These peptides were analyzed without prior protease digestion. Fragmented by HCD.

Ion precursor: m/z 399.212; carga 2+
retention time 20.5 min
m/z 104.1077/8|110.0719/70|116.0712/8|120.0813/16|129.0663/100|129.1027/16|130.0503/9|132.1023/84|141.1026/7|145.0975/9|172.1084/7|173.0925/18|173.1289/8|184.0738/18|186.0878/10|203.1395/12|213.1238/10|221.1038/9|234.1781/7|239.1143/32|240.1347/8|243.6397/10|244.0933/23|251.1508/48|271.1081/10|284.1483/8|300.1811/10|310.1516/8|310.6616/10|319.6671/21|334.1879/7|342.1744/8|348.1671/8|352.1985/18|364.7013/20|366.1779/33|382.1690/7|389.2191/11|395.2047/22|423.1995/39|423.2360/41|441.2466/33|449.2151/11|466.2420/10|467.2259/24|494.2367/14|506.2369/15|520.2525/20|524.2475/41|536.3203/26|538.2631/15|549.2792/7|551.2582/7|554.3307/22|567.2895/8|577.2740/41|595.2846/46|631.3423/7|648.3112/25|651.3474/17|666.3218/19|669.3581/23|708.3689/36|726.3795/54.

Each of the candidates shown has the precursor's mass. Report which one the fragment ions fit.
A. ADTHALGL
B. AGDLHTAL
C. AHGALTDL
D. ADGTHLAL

It's B: AGDLHTAL.

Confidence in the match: 99%
Ions assigned: {"y1": 132.1023, "y2": 203.1395, "y4": 441.2466, "y5": 554.3307, "y6": 669.3581, "y7": 726.3795, "b2": 129.0663, "b3": 244.0933, "b5": 494.2367, "b6": 595.2846, "b7": 666.3218, "y4-18": 423.2360, "y5-18": 536.3203, "y6-18": 651.3474, "y7-18": 708.3689, "b6-18": 577.2740, "b7-18": 648.3112, "a5": 466.2420, "a6": 567.2895, "internal TA-28": 145.0975, "internal TA": 173.0925, "internal HT-18": 221.1038, "internal HT": 239.1143, "internal LH": 251.1508, "internal HTA": 310.1516, "internal LHT-18": 334.1879, "internal LHT": 352.1985, "internal DLH": 366.1779, "internal GDLH": 423.1995, "internal DLHT": 467.2259, "imm H": 110.0719}